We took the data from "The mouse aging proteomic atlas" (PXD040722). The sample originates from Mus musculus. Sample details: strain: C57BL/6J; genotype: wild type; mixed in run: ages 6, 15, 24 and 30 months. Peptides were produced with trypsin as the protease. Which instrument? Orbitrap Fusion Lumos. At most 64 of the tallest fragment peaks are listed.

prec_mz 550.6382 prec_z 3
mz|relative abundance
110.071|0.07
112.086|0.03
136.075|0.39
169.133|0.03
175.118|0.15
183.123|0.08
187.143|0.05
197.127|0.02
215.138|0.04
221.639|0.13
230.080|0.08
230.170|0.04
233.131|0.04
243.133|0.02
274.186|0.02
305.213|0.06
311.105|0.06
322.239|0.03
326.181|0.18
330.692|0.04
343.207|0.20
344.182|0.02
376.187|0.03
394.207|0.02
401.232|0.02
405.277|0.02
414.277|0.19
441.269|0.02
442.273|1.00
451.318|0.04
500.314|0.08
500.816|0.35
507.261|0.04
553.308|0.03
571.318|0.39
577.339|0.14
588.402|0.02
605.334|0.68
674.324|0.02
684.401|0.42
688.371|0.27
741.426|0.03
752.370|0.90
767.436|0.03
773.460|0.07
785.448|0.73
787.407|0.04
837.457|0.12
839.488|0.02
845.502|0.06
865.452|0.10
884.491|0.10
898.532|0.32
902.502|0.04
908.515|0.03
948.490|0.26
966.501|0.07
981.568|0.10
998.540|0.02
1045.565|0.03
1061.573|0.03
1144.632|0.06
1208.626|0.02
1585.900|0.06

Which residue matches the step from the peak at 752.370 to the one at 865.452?
gap=113.082; residue=leucine or isoleucine (L/I); residue mass=113.084

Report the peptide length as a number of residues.
It contains 11 residues.

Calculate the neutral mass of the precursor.
1648.893 Da, calculated as (m/z − 1.00728) × 3.

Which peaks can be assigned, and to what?
y1 +R 175.12
y3 +PA 343.21
y5 +EV 571.32
y6 +L 684.40
y7 +T 785.45
y8 +I 898.53
y9 +M(+15.99) 1045.57
b1 +(+304.21)-H 442.27
b1++ 221.64
b2 +Y 605.33
b3 +M(+15.99) 752.37
b4 +I 865.45
b5 +T 966.50
b7 +LE 1208.63
y3-NH3 326.18
y5-H2O 553.31
y7-H2O 767.44
y9-CH4SO 981.57
y10-CH4SO 1144.63
b3-CH4SO 688.37
b5-CH4SO 902.50
b5-H2O 948.49
b6-H2O 1061.57
a1 414.28
a2 577.34
a4 837.46
int VP-CO 169.13
int IT-CO 187.14
int VP 197.13
int IT 215.14
int LE 243.13
int YM(+15.99) 311.11
int TLE 344.18
immonium H 110.07
immonium R-NH3 112.09
immonium Y 136.08
cleaved tag 305.21

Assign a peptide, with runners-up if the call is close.
(+304.21)-HYM(+15.99)ITLEVPAR
Confidence: confident

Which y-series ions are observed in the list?
y1, y3, y5, y6, y7, y8 and y9.

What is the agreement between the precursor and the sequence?
The m/z calculates to 550.6383, so the error is -0.2 ppm.

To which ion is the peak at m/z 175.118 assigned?
At m/z 175.118 the ion is y1, which denotes the last residue (R), charge 1+.

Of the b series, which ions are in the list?
b1, b2, b3, b4, b5 and b7.